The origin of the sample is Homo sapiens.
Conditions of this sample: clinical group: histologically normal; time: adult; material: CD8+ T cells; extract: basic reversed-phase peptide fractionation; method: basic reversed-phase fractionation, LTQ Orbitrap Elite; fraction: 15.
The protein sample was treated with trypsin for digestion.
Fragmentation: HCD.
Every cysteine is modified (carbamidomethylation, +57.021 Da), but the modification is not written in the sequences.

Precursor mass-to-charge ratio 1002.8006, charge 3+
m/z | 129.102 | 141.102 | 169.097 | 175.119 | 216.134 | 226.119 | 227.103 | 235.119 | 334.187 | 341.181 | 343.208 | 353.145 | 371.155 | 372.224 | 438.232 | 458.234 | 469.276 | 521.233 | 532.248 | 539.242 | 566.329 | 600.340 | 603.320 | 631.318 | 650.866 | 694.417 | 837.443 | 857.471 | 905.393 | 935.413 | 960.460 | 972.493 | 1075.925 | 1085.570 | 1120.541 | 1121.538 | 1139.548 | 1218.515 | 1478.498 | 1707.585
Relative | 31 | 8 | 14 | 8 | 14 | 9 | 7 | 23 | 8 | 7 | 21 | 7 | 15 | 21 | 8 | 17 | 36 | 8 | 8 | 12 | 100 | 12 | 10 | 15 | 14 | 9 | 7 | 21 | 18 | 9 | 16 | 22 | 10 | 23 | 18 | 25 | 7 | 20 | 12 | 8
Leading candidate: APEPHVEEDDDDELDSKLN[Deamidated]YKPPPQK, 0.90
PTMs: deamidation on N19
Matched intensity: 42%
Protein's organism: Homo sapiens
Measured neutral mass: 3005.380 Da
Fragment annotation: y3 = 372.224, y4 = 469.276, y5 = 566.329, y6 = 694.417, y11(2+) = 650.866, b2 = 169.097, b5 = 532.248, b6 = 631.318, y1-18 = 129.102, a2 = 141.102, a6 = 603.320, int PHV = 334.187